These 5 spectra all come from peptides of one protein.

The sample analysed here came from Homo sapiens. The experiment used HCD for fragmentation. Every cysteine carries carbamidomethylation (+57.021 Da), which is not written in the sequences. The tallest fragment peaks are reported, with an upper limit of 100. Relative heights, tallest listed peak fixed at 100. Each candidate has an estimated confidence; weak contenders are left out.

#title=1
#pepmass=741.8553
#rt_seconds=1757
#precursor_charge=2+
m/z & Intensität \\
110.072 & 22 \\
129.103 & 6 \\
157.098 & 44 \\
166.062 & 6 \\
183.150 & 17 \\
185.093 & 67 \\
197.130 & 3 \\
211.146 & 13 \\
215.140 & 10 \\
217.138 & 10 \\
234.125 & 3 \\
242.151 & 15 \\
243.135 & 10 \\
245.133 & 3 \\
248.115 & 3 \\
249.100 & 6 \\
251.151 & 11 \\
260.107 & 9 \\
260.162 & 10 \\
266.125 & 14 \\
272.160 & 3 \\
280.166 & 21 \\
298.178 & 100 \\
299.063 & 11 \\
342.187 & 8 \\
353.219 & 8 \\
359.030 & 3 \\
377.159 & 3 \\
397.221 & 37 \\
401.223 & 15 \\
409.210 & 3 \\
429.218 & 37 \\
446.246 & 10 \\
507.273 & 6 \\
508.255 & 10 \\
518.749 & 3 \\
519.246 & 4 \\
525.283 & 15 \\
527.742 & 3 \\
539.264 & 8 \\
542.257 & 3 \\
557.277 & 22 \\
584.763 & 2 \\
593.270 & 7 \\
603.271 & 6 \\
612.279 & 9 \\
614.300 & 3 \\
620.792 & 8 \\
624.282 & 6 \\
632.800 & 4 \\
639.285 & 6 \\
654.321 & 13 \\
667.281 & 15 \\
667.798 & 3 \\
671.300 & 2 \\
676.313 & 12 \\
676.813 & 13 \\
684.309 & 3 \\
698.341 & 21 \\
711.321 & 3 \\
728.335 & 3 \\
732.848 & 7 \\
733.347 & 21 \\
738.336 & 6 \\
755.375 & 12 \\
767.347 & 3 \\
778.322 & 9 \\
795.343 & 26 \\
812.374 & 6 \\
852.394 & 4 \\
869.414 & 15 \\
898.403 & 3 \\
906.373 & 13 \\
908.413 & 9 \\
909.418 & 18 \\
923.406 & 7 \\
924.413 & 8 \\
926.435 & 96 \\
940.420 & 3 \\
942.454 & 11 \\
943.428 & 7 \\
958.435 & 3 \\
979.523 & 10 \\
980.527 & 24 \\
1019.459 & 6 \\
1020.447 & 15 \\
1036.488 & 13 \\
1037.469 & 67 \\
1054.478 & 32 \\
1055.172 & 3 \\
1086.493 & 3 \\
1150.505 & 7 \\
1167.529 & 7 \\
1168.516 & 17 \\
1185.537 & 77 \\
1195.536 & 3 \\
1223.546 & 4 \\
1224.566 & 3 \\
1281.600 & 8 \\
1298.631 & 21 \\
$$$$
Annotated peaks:
260.162	y2 +QL
397.221	y3 +H
525.283	y4 +Q
654.321	y5 +E
755.375	y6 +T
869.414	y7 +N
926.435	y8 +G
1185.537	y10 +MQ
593.270	y10++
1298.631	y11 +I
698.341	y12++ +P
185.093	b2 +SP
298.178	b3 +I
429.218	b4 +M
557.277	b5 +Q
614.300	b6 +G
728.335	b7 +N
958.435	b9 +TE
1086.493	b10 +Q
1223.546	b11 +H
612.279	b11++
676.313	b12++ +Q
242.151	y2-H2O
243.135	y2-NH3
507.273	y4-H2O
508.255	y4-NH3
738.336	y6-NH3
852.394	y7-NH3
909.418	y8-NH3
1036.488	y9-H2O
1037.469	y9-NH3
518.749	y9-H2O++
1167.529	y10-H2O
1168.516	y10-NH3
584.763	y10-NH3++
1281.600	y11-NH3
280.166	b3-H2O
539.264	b5-H2O
711.321	b7-NH3
940.420	b9-H2O
603.271	b11-H2O++
667.798	b12-NH3++
157.098	a2
401.223	a4
732.848	p-H2O++
733.347	p-NH3++
183.150	int PI-CO
211.146	int PI
217.138	int IM-CO
245.133	int IM
260.107	int MQ
266.125	int QH
342.187	int PIM
110.072	immonium H
519.246	y9-H2O++ 13C
676.813	b12++ 13C
Possible sequences: {"SPIMQGNTEQHQL": "99%"}

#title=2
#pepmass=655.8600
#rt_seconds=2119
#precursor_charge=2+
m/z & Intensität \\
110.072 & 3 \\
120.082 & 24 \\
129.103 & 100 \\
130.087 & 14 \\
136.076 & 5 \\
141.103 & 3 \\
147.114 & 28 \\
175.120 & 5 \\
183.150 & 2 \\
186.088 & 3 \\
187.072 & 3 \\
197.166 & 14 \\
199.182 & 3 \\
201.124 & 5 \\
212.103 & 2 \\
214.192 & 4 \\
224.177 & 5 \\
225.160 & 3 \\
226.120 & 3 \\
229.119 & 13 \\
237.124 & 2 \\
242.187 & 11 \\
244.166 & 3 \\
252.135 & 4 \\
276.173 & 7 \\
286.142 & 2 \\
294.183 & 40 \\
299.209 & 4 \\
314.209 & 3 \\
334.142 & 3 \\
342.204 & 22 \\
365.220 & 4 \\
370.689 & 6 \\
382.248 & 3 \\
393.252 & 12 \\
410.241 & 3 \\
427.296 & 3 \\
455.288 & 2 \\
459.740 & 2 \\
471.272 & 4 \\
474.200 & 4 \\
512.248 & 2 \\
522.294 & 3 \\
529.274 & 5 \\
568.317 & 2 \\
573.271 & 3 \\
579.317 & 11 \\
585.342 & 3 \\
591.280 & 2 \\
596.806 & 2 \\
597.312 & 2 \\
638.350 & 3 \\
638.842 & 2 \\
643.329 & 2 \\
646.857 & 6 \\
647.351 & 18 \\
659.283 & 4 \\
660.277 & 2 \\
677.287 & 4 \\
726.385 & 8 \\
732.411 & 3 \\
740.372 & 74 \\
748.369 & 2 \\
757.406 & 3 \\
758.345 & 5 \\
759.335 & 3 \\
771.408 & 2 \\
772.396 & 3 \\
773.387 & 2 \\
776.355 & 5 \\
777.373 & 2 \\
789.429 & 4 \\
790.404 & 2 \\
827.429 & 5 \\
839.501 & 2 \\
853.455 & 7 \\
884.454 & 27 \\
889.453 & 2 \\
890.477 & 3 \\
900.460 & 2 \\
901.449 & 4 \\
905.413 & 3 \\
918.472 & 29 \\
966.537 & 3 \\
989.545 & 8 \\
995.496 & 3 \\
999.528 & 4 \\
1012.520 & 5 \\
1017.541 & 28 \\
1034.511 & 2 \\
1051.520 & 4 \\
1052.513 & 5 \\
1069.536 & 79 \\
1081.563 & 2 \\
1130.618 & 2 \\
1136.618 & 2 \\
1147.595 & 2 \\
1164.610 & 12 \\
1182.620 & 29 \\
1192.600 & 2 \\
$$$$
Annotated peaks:
147.114	y1 +K
294.183	y2 +F
393.252	y3 +V
522.294	y4 +E
579.317	y5 +G
726.385	y6 +F
827.429	y7 +T
884.454	y8 +G
1012.520	y9 +Q
1069.536	y10 +G
1182.620	y11 +I
242.187	b2 +KI
299.209	b3 +G
585.342	b6 +QGT
732.411	b7 +F
789.429	b8 +G
918.472	b9 +E
459.740	b9++
1017.541	b10 +V
1164.610	b11 +F
129.103	y1-H2O
130.087	y1-NH3
276.173	y2-H2O
995.496	y9-NH3
1051.520	y10-H2O
1052.513	y10-NH3
224.177	b2-H2O
225.160	b2-NH3
410.241	b4-NH3
568.317	b6-NH3
772.396	b8-NH3
900.460	b9-H2O
901.449	b9-NH3
999.528	b10-H2O
214.192	a2
890.477	a9
989.545	a10
1136.618	a11
646.857	p-H2O++
647.351	p-NH3++
186.088	int GQ
187.072	int GE
201.124	int EV-CO
229.119	int EV
286.142	int GEV
334.142	int FGE
120.082	immonium F
Possible sequences: {"KIGQGTFGEVFK": "99%"}

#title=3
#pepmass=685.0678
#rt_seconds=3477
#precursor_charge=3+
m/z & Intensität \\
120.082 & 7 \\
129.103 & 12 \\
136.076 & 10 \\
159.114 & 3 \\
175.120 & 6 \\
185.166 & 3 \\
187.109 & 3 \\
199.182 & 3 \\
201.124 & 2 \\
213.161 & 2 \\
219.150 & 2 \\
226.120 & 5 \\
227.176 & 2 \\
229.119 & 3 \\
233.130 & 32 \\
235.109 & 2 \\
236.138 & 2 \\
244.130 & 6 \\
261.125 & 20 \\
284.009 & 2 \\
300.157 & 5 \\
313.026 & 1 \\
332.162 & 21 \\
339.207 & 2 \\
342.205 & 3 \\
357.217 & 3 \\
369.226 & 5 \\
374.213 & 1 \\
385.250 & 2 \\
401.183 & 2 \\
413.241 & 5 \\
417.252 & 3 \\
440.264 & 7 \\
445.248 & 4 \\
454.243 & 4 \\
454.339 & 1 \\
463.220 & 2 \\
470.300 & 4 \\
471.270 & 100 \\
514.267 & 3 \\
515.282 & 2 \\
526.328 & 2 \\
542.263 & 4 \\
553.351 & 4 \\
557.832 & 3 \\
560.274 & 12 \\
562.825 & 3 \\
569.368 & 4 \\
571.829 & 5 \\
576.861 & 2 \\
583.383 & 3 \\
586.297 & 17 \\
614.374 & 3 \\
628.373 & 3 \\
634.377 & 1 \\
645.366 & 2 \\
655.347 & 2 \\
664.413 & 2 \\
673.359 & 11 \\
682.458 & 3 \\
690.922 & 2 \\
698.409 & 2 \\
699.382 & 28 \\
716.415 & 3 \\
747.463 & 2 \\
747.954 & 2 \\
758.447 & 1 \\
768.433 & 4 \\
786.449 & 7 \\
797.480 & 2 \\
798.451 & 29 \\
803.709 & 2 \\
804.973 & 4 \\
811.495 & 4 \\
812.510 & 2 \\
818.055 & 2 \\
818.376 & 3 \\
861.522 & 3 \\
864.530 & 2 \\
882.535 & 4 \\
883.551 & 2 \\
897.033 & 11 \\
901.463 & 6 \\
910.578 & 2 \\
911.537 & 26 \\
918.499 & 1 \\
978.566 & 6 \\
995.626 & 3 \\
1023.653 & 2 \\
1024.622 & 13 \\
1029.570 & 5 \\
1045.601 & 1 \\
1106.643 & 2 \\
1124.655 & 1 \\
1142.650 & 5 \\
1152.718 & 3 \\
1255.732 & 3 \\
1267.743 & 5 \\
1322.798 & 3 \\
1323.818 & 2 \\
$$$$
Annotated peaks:
175.120	y1 +R
374.213	y3 +AQ
471.270	y4 +P
236.138	y4++
586.297	y5 +D
699.382	y6 +L
798.451	y7 +V
911.537	y8 +L
1024.622	y9 +L
1152.718	y10 +K
576.861	y10++
1267.743	y11 +D
634.377	y11++
690.922	y12++ +I
747.463	y13++ +L
804.973	y14++ +D
861.522	y15++ +L
897.033	y16++ +A
978.566	y17++ +Y
261.125	b2 +PY
332.162	b3 +A
445.248	b4 +L
560.274	b5 +D
673.359	b6 +L
786.449	b7 +I
901.463	b8 +D
1029.570	b9 +K
515.282	b9++
1142.650	b10 +L
571.829	b10++
1255.732	b11 +L
628.373	b11++
454.243	y4-NH3
542.263	b5-H2O
655.347	b6-H2O
768.433	b7-H2O
562.825	b10-H2O++
233.130	a2
417.252	a4
645.366	a6
758.447	a7
185.166	int LV-CO
199.182	int LI-CO
201.124	int LD-CO
213.161	int LV
227.176	int LI
229.119	int LD
235.109	int YA
244.130	int DK
300.157	int ALD
342.205	int LDL
357.217	int IDK
413.241	int ALDL
454.339	int KLLV
463.220	int YALD
470.300	int LIDK
136.076	immonium Y
Possible sequences: {"PYALDLIDKLLVLDPAQR": "90%"}

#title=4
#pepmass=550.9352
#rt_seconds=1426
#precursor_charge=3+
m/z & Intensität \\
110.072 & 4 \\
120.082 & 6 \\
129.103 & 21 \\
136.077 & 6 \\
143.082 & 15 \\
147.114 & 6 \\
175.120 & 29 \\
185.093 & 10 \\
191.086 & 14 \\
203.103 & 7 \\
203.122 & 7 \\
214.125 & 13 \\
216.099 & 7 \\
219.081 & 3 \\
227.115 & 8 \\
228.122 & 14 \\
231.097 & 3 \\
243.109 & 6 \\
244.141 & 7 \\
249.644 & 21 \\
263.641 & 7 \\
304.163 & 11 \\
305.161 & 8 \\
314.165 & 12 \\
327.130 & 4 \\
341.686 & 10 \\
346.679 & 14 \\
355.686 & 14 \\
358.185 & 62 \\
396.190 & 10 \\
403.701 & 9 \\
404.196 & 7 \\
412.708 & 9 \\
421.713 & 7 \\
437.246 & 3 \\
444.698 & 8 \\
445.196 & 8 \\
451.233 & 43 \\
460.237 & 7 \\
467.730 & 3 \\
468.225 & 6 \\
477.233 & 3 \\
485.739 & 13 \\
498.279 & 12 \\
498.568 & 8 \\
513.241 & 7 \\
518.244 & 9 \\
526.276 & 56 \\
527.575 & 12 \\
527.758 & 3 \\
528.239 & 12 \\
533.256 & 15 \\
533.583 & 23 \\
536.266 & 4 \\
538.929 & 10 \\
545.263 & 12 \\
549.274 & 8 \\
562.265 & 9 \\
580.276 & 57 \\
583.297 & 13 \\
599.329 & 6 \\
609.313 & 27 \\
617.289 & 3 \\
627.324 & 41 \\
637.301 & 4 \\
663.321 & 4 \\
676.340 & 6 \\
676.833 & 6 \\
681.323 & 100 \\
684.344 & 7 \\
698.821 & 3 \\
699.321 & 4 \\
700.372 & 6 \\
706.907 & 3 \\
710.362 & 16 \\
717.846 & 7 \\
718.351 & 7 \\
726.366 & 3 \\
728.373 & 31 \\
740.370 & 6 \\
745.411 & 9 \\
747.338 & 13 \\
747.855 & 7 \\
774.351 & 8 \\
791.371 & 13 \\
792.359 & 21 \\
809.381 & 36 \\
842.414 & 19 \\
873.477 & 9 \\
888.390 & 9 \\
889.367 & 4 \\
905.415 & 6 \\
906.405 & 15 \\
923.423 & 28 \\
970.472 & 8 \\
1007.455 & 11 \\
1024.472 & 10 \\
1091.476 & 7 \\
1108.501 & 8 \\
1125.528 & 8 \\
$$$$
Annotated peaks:
175.120	y1 +R
304.163	y2 +E
451.233	y3 +F
580.276	y4 +E
681.323	y5 +T
809.381	y6 +Q
923.423	y7 +N
1024.472	y8 +T
1125.528	y9 +T
244.141	b2 +SR
358.185	b3 +N
228.122	b4++ +P
526.276	b5 +A
263.641	b5++
627.324	b6 +T
314.165	b6++
728.373	b7 +T
842.414	b8 +N
421.713	b8++
970.472	b9 +Q
485.739	b9++
536.266	b10++ +T
562.265	y4-H2O
791.371	y6-H2O
792.359	y6-NH3
396.190	y6-H2O++
905.415	y7-H2O
906.405	y7-NH3
1007.455	y8-NH3
1108.501	y9-NH3
227.115	b2-NH3
609.313	b6-H2O
305.161	b6-H2O++
710.362	b7-H2O
355.686	b7-H2O++
412.708	b8-H2O++
498.279	a5
599.329	a6
700.372	a7
545.263	p-NH3+++
185.093	int TT-H2O
203.103	int TT
216.099	int TN
231.097	int TE
243.109	int NQ
120.082	immonium F
Possible sequences: {"SRNPATTNQTEFER": "99%"}

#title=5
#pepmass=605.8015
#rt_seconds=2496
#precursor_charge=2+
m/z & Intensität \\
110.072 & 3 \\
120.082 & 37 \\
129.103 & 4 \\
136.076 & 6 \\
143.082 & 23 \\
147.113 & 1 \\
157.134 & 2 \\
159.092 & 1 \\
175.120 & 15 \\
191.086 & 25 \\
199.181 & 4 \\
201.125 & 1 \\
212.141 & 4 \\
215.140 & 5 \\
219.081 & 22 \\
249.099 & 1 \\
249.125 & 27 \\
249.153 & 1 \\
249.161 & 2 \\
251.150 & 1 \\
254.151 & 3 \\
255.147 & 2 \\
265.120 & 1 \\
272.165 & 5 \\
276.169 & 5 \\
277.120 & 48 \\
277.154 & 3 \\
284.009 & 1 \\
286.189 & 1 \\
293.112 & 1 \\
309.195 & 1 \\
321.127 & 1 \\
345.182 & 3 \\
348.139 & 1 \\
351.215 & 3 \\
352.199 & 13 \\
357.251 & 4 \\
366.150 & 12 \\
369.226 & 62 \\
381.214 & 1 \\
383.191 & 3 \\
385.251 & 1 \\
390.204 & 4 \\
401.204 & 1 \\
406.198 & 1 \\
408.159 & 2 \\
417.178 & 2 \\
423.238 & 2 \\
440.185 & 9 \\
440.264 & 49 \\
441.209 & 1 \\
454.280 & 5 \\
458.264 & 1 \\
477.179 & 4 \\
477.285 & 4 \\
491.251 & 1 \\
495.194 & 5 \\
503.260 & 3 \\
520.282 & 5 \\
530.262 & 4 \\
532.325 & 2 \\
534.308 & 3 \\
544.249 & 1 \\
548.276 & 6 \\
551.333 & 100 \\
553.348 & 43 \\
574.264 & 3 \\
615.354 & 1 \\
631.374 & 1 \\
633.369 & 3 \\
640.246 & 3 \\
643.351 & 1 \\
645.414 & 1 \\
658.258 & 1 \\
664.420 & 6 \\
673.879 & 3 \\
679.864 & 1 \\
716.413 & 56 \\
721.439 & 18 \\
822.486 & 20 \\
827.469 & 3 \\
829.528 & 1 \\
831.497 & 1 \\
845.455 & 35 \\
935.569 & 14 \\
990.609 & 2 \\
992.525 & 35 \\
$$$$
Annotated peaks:
175.120	y1 +R
369.226	y3 +PP
440.264	y4 +A
553.348	y5 +L
716.413	y6 +Y
845.455	y7 +E
992.525	y8 +F
219.081	b2 +SM
366.150	b3 +F
495.194	b4 +E
658.258	b5 +Y
255.147	y2-NH3
351.215	y3-H2O
352.199	y3-NH3
348.139	b3-H2O
477.179	b4-H2O
640.246	b5-H2O
191.086	a2
249.125	int FE-CO
249.161	int YL-CO
277.120	int FE
277.154	int YL
406.198	int EYL
408.159	int MFE
440.185	int FEY
120.082	immonium F
136.076	immonium Y
Possible sequences: {"SMFEYLAPPR": "99%"}

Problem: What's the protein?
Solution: Cyclin-dependent kinase 9 (CDK9, P50750).

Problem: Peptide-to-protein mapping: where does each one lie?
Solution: KIGQGTFGEVFK (24-35), SPIMQGNTEQHQL (226-238), PYALDLIDKLLVLDPAQR (286-303), SMFEYLAPPR (334-343), SRNPATTNQTEFER (357-370).

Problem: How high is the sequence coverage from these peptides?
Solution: Out of 372 residues, 67; that is 18%.